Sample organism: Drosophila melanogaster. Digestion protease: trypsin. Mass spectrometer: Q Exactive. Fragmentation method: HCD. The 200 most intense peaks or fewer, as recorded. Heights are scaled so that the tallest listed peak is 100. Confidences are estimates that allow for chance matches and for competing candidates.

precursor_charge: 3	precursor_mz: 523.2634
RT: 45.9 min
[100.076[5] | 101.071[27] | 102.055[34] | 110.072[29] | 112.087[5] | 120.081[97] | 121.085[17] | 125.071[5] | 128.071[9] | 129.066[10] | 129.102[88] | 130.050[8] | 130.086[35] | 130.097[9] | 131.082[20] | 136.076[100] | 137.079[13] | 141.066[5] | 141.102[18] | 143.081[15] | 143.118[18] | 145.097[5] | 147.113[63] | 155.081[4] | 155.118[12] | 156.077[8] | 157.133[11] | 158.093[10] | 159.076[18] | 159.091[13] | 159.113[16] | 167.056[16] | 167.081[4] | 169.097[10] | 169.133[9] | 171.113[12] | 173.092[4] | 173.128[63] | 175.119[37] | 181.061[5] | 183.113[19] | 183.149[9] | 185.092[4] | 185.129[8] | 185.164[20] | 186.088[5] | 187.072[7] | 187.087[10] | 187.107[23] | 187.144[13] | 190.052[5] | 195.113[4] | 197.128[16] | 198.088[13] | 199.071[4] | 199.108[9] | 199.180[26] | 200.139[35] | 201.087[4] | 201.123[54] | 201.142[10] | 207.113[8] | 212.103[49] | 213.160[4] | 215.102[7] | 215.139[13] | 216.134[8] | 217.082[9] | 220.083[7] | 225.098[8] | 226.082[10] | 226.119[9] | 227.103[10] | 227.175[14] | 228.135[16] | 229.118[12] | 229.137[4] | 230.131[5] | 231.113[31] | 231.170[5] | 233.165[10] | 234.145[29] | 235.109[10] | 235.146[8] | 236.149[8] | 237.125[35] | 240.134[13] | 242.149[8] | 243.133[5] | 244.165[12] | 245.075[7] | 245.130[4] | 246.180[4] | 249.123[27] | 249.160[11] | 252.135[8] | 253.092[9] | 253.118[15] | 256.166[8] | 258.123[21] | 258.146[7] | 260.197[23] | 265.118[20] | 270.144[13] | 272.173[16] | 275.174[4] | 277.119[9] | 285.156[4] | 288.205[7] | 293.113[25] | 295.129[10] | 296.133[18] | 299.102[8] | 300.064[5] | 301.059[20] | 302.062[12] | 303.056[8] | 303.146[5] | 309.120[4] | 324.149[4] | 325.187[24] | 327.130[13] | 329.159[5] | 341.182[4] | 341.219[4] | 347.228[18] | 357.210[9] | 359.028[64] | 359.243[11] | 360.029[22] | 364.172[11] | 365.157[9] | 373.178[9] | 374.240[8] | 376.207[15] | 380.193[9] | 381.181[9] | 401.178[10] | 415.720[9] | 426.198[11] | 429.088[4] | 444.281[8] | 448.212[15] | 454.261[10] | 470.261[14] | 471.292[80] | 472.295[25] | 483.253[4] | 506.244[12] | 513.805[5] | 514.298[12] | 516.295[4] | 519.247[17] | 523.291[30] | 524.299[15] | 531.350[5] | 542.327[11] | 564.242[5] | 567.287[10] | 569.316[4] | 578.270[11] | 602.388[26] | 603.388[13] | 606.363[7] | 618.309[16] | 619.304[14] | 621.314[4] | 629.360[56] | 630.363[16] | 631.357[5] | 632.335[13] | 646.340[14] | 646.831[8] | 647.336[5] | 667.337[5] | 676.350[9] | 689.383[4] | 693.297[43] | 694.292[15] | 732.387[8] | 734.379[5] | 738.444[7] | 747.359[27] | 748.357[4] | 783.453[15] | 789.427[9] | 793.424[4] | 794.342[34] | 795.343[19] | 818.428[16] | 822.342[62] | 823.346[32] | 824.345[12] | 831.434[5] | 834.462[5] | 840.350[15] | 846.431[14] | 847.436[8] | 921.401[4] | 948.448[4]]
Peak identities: a_1 (102.055) | immonium R-NH3 (112.087) | immonium F (120.081) | immonium F iso1 (121.085) | y_1-H2O (129.102) | y_1-NH3 (130.086) | immonium Y (136.076) | immonium Y iso1 (137.079) | y_1 (147.113) | internal VSA-H2O (240.134) | a_2 (249.123) | internal VSA (258.146) | y_2 (260.197) | b_2 (277.119) | internal PNL (325.187) | y_3-NH3 (357.210) | y_3 (374.240) | internal RDE (401.178) | y_4-NH3 (454.261) | y_4 (471.292) | y_4 iso1 (472.295) | y_5 (542.327) | internal YRDE (564.242) | b_4-H2O (578.270) | y_6 (629.360) | y_6 iso1 (630.363) | y_11++ (646.340) | b_5-H2O (693.297) | b_6-H2O (822.342) | b_6-H2O iso1 (823.346) | b_6-H2O iso2 (824.345) | b_6 (840.350) | b_7-H2O (921.401)
Interpretation: EFYRDEVSAPNLK
Probability: 99%
Alternatives: none found
Modifications: none
Matched intensity: 32%
Bonds covered: 8 of 12
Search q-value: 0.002
Residues the ladder does not order: E1-F2, Y3-E6